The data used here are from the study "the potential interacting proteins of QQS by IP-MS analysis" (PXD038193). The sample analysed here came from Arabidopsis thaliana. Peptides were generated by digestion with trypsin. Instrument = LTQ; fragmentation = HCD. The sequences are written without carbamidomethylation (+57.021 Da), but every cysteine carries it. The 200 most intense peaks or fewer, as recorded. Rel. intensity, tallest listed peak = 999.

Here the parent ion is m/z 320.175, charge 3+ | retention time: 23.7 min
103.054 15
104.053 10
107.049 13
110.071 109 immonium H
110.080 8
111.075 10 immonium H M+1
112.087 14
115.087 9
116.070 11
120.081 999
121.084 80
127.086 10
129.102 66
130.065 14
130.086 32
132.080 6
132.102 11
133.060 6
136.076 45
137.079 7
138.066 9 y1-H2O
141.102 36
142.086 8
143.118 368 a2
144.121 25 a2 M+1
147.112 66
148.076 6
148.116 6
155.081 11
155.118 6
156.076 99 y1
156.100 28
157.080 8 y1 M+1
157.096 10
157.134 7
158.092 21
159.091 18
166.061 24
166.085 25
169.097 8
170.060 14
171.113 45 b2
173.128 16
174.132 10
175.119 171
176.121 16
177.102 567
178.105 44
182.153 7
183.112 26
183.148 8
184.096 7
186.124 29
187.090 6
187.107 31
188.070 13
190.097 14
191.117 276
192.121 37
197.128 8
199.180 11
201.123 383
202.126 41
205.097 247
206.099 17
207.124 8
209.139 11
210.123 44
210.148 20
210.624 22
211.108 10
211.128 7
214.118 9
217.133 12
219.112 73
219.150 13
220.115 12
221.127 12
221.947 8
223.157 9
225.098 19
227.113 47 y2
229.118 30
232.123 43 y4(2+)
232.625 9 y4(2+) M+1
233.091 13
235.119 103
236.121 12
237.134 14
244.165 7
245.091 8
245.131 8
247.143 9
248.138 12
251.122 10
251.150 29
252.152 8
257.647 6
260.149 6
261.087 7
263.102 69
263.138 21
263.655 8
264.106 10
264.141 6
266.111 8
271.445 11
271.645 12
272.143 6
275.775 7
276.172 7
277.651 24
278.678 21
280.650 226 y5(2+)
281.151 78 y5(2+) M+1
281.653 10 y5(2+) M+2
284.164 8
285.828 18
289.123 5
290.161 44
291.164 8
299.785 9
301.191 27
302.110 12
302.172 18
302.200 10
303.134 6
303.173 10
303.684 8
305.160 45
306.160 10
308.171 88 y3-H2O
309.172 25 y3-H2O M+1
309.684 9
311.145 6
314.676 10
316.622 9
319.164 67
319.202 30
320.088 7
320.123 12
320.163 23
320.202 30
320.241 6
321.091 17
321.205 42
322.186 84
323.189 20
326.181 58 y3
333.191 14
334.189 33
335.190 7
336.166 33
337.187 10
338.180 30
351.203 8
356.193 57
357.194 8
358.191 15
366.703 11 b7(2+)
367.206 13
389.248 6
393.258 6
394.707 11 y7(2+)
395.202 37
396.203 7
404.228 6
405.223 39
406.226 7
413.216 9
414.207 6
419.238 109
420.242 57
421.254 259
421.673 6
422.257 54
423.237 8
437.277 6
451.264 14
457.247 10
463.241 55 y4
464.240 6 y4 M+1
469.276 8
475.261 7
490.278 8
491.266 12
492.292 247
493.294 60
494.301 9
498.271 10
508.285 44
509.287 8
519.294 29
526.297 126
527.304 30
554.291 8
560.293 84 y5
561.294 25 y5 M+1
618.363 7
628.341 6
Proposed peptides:
1) GLDIPHVAH (80%)
Neutral mass: 957.503 Da